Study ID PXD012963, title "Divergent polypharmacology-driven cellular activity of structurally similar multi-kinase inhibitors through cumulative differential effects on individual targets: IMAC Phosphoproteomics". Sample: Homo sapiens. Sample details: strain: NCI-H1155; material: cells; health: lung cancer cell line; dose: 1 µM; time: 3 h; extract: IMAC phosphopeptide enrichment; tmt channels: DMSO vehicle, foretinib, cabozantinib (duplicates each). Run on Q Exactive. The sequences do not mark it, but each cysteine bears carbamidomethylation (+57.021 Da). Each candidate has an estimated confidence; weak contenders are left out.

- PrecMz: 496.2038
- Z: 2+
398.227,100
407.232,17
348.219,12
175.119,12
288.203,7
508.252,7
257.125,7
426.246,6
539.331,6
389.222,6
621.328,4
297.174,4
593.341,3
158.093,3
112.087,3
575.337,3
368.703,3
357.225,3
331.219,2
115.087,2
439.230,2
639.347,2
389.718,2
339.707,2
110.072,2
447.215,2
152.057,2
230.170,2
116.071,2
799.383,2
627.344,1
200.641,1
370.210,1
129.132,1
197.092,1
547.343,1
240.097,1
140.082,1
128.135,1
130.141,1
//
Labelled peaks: none made
Peptide matches: no confident match